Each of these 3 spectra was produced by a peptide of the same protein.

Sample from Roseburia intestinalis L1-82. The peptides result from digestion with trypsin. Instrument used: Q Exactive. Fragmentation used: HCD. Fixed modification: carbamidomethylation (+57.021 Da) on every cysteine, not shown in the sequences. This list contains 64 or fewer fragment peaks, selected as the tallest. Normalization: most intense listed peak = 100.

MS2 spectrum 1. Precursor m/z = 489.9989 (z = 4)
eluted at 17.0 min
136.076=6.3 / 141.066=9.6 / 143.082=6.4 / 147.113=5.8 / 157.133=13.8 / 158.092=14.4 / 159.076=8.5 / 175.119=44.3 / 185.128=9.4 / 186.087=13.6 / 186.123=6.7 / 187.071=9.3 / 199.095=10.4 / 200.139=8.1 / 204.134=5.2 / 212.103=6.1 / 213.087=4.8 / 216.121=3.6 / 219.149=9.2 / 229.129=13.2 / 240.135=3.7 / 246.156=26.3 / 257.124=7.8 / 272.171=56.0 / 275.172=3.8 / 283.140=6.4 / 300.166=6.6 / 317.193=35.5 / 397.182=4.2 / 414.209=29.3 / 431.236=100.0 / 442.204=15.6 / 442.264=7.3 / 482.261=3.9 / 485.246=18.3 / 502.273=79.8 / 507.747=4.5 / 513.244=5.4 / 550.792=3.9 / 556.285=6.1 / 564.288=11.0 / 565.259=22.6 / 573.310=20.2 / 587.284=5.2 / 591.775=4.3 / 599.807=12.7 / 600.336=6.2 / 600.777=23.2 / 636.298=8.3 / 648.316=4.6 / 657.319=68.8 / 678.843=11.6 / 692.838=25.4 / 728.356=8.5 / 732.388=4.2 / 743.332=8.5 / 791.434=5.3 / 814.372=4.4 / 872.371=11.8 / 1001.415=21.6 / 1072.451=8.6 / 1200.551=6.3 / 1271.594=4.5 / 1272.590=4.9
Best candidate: LAKEEAEREAADAAANAAR - very strong
Assigned peaks:
175.119,y1
246.156,y2
317.193,y3
431.236,y4
216.121,y4++
502.273,y5
573.310,y6
185.128,b2
442.264,b4
564.288,b10++
599.807,b11++
657.319,b12++
692.838,b13++
728.356,b14++
158.092,y1-NH3
229.129,y2-NH3
300.166,y3-NH3
414.209,y4-NH3
485.246,y5-NH3
556.285,y6-NH3
814.372,y16-NH3++
648.316,b12-H2O++
157.133,a2
143.082,int(AA)
159.076,int(AD-CO)
186.087,int(AN)
187.071,int(AD)
200.139,int(AK)
257.124,int(AAN)

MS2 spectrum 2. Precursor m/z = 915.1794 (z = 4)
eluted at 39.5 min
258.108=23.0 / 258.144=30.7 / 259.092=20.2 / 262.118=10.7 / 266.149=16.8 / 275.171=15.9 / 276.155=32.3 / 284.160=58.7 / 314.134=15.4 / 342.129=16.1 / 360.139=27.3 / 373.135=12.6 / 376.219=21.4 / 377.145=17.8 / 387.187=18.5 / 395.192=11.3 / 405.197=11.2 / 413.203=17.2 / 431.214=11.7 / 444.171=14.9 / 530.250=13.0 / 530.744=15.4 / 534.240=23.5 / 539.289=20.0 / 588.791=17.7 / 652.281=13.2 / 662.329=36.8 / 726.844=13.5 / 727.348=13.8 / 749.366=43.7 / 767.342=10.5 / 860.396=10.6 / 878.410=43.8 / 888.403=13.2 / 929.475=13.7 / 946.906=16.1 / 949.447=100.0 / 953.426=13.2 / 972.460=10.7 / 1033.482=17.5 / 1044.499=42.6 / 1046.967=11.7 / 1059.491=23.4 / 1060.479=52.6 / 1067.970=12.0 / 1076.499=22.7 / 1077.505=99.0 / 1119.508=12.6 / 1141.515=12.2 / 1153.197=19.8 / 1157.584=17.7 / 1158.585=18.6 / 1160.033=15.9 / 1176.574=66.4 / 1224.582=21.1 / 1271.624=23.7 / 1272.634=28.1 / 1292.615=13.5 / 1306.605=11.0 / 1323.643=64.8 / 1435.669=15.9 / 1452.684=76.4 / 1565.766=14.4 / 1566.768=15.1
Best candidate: VTTEEGDGWVHKDYVDFNIEFVQAESKEEEK - very strong
Assigned peaks:
276.155,y2
405.197,y3
534.240,y4
662.329,y5
749.366,y6
878.410,y7
949.447,y8
1077.505,y9
1176.574,y10
588.791,y10++
1323.643,y11
1452.684,y12
726.844,y12++
1565.766,y13
1160.033,y19++
1292.615,y21++
1033.482,y26+++
1076.499,y27+++
1119.508,y28+++
1153.197,y29+++
431.214,b4
1046.967,b18++
258.144,y2-H2O
387.187,y3-H2O
860.396,y7-H2O
1059.491,y9-H2O
1060.479,y9-NH3
530.250,y9-H2O++
530.744,y9-NH3++
1306.605,y11-NH3
1435.669,y12-NH3
284.160,b3-H2O
413.203,b4-H2O
259.092,int(EE)
262.118,int(FN)
342.129,int(TEE-H2O)
360.139,int(TEE)
377.145,int(DFN)
727.348,y12++ iso1
1566.768,y13 iso1

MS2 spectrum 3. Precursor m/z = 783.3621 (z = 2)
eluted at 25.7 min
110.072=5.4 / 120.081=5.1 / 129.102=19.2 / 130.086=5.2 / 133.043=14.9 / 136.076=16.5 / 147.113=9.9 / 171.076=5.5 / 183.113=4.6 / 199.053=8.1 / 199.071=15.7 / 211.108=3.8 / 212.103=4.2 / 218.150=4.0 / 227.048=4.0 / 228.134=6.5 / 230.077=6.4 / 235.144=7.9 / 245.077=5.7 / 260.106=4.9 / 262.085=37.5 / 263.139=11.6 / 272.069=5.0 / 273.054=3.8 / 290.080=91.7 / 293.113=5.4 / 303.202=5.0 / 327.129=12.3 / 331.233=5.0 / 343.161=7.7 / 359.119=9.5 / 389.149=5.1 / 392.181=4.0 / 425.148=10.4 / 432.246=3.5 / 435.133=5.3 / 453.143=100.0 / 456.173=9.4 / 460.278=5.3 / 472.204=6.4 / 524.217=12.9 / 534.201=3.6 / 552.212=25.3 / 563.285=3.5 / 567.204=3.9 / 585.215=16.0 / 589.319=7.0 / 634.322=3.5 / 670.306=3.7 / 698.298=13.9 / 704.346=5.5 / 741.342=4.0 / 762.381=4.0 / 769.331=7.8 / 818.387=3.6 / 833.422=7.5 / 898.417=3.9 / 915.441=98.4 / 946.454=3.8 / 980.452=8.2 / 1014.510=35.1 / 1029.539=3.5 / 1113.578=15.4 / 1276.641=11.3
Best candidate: CEYVVPNDEELAK - very strong
Assigned peaks:
147.113,y1
218.150,y2
331.233,y3
460.278,y4
589.319,y5
704.346,y6
818.387,y7
915.441,y8
1014.510,y9
1113.578,y10
1276.641,y11
290.080,b2
453.143,b3
552.212,b4
129.102,y1-H2O
130.086,y1-NH3
898.417,y8-NH3
272.069,b2-H2O
435.133,b3-H2O
534.201,b4-H2O
133.043,a1
262.085,a2
425.148,a3
524.217,a4
212.103,int(PN)
230.077,int(ND)
235.144,int(YV-CO)
245.077,int(DE)
263.139,int(YV)
293.113,int(EY)
327.129,int(PND)
359.119,int(NDE)
392.181,int(EYV)
456.173,int(PNDE)
585.215,int(PNDEE)
698.298,int(PNDEEL)
136.076,imm Y

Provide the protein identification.
Gamma-DL-glutamyl hydrolase (pgdS, C7G5B1).

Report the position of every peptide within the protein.
CEYVVPNDEELAK (148-160), VTTEEGDGWVHKDYVDFNIEFVQAESKEEEK (210-240), LAKEEAEREAADAAANAAR (243-261).

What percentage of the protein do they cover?
Coverage 16% (63/398 residues).